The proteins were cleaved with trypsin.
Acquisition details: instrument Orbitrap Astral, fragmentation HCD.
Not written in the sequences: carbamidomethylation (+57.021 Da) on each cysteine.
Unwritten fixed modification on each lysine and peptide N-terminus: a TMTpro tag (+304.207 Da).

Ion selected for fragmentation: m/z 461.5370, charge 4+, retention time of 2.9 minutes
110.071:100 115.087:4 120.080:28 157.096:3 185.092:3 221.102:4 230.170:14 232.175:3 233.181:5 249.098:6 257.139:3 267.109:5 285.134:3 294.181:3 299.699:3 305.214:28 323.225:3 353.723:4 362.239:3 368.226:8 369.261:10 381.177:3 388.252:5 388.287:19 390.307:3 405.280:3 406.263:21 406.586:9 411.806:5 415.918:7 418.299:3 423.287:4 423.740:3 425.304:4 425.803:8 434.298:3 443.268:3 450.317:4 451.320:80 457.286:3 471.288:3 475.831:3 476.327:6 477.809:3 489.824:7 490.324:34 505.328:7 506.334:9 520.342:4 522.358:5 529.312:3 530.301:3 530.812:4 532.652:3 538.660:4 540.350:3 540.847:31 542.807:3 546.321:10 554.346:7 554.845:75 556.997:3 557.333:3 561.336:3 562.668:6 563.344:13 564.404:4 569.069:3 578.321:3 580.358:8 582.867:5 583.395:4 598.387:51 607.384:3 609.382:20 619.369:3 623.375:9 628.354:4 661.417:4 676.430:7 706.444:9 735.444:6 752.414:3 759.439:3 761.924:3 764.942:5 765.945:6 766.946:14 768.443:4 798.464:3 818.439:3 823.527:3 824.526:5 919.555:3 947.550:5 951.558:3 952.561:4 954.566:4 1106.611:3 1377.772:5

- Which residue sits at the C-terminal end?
  Lysine, K.

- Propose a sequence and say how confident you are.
  KLEEHFK
Probability: 0.98

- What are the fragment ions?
  110.071 → H immonium
451.320 → y(1)
554.845 → b(4)²⁺
598.387 → y(2)
490.324 → b(3)²⁺
120.080 → F immonium
305.214 → intact tag
369.261 → b(1)²⁺
623.375 → b(5)²⁺
368.226 → y(3)²⁺
425.803 → b(2)²⁺
415.918 → b(5)³⁺
249.098 → int(EH-H2O)
735.444 → y(3)
267.109 → int(EH)
257.139 → int(HF-CO)
285.134 → int(HF)
1106.611 → y(6)
299.699 → y(2)²⁺
423.740 → y(4)-H2O²⁺

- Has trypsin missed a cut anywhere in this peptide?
  1 missed, following K1.

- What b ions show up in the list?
  b1, b2, b3, b4 and b5.

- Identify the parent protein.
  Importin-5 (IPO5, O00410), residues 800 to 806.